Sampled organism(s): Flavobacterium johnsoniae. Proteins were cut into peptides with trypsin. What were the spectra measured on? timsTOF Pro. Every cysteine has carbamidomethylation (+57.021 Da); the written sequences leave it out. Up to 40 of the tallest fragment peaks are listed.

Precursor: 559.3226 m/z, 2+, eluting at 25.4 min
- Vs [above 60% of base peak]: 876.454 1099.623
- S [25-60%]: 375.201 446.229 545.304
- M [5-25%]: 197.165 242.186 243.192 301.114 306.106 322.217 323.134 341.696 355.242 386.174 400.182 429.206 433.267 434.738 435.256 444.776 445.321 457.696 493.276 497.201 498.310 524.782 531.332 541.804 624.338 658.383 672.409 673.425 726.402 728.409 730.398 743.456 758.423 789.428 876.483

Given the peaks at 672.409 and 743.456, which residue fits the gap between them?
Gap of 71.047 observed, consistent with residue mass 71.037 for alanine (A).

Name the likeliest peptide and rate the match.
#1 KISMLVANNK (secure, 99%)

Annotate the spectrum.
- 375.201: y_3+
- 446.229: y_4+
- 545.304: y_5+
- 658.383: y_6+
- 789.428: y_7+
- 876.454: y_8+
- 242.186: b_2+
- 672.409: b_6+
- 743.456: b_7+
- 429.206: y_4-NH3+

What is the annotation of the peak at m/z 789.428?
m/z 789.428 is labelled y_7+, which refers to the last 7 residues (MLVANNK), charge 1+.

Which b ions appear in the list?
b2, b6 and b7.

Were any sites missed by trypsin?
The enzyme failed to cut after K1, giving a count of 1.